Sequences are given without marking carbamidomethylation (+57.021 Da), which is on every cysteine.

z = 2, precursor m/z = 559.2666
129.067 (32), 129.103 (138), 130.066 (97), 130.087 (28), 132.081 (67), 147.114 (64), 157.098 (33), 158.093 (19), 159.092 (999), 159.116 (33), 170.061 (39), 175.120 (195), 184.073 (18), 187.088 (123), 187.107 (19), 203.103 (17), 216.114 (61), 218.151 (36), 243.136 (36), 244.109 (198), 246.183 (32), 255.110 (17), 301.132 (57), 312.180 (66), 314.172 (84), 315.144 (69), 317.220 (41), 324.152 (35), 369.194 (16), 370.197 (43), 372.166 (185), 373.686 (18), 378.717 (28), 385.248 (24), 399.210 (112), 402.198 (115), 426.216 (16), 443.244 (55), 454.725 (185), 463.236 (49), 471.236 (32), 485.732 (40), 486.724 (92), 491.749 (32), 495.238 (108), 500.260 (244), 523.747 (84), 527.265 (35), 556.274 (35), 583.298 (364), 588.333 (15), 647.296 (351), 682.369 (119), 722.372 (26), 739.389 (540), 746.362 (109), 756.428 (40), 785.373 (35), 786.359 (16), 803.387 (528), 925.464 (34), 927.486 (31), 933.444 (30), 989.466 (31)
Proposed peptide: AGWGVM(ox)TSHR
Confidence in the match: very strong
Formula: C47H72N16O14S
Calculated mass: 1116.5135 Da
Precursor mass error: +4.6 ppm
Matched intensity: 81%
Cleavages seen: 9 of 9
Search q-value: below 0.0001
Ions assigned: {"129.067": "b2", "129.103": "int(GV-CO)", "157.098": "int(GV)", "158.093": "y1-NH3", "159.092": "imm W", "175.120": "y1", "216.114": "int(GW-CO)", "244.109": "int(GW)", "301.132": "int(GWG)", "312.180": "y2", "315.144": "b3", "324.152": "y5(2+)", "370.197": "y7-CH4SO(2+)", "372.166": "b4", "373.686": "y6(2+)", "399.210": "y3", "402.198": "y7(2+)", "443.244": "a5", "463.236": "y8-CH4SO(2+)", "471.236": "b5", "486.724": "y8-NH3(2+)", "491.749": "y9-CH4SO(2+)", "495.238": "y8(2+)", "500.260": "y4", "523.747": "y9(2+)", "527.265": "precursor-CH4SO(2+)", "583.298": "y5-CH4SO", "647.296": "y5", "682.369": "y6-CH4SO", "739.389": "y7-CH4SO", "746.362": "y6", "785.373": "y7-H2O", "786.359": "y7-NH3", "803.387": "y7", "925.464": "y8-CH4SO", "989.466": "y8"}

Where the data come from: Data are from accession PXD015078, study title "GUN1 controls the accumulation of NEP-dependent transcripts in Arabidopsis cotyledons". This sample is of Arabidopsis thaliana origin. Experimental condition: strain: Col-0; genotype: wild type; material: seedlings (cotyledons); treatment: lincomycin; time: 6 days after sowing; extract: soluble protein fraction. The digest was prepared with trypsin. Analysis was carried out on Q Exactive.